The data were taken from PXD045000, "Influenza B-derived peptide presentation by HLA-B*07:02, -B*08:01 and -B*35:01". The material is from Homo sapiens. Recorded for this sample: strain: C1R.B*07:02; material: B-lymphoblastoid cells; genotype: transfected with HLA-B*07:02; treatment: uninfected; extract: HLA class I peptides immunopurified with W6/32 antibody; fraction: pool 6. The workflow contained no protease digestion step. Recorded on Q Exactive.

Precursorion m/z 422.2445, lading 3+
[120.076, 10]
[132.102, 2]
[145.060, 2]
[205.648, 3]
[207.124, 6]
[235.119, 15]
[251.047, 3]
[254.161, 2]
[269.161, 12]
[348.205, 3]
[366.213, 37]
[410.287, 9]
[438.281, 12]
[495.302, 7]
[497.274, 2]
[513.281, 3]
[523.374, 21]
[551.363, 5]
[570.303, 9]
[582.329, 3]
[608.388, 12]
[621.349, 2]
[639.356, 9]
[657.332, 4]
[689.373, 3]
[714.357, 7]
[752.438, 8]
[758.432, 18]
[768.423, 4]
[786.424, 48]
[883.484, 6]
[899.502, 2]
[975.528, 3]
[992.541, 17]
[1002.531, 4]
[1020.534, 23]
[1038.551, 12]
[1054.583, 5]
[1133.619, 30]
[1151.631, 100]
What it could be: {"LPRALGSGFPHL": 0.99}
Calculated monoisotopic mass: 1263.7088 Da | Mass error: +2.3 ppm | Bond coverage: 10 of 11 | Source protein: Leucine-rich repeat-containing protein 58 (LRRC58, Q96CX6) | Measured neutral mass: 1263.712 Da
Annotated peaks: y1 = 132.10 | int. GS = 145.06 | int. PH-CO = 207.12 | int. PH = 235.12 | int. PR = 254.16 | y2 = 269.16 | y3-H2O = 348.21 | y3 = 366.21 | a4 = 410.29 | b4 = 438.28 | int. PRALG = 495.30 | y4 = 513.28 | a5 = 523.37 | b5 = 551.36 | y5 = 570.30 | b6 = 608.39 | y6 = 657.33 | y7 = 714.36 | b8 = 752.44 | b9 = 899.50 | y10 = 1054.58 | b11 = 1133.62 | y11 = 1151.63